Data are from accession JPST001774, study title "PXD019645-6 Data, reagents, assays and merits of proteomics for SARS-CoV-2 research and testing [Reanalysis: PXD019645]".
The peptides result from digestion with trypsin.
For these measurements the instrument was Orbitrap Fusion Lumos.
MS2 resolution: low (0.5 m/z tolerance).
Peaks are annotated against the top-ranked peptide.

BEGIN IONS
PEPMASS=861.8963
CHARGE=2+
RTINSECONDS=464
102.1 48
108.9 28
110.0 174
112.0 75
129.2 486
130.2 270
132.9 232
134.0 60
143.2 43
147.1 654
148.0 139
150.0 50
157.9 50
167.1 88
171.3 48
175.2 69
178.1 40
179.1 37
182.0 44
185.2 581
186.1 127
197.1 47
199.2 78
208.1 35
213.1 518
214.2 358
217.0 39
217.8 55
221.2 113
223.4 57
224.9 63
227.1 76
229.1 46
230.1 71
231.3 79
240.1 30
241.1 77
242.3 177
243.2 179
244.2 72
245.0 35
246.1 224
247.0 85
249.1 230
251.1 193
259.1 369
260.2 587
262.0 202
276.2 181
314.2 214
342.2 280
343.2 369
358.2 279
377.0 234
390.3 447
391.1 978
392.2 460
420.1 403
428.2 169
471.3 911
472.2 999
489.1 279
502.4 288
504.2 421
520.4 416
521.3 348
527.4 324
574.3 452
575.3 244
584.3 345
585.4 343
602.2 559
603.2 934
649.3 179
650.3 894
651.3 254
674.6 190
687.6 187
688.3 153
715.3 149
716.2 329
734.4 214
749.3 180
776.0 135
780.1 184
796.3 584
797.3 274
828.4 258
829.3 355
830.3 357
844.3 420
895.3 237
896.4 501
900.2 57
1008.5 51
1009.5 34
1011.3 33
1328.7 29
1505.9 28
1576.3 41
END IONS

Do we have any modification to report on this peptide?
Yes, the peptide carries oxidation on M1, carbamidomethylation on C10 and carbamidomethylation on C12.

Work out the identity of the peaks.
110.0  imm H
147.1  y1
221.2  a2
243.2  y2-NH3
249.1  b2
260.2  y2
420.1  y3
584.3  b5-H2O
602.2  b5
715.3  b6
796.3  y6
797.3  y6 isotope
828.4  b7
895.3  y7
1008.5  y8
1009.5  y8 isotope
1328.7  y11-NH3

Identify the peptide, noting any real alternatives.
M(+15.99)TESHLLVTC(+57.02)DC(+57.02)LK
Reliability: 0.99

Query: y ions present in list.
y1, y2, y3, y6, y7 and y8.

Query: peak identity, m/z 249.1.
m/z 249.1 is due to b2, that is, the first 2 residues (MT), charge 1+.

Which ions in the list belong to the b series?
b2, b5, b6 and b7.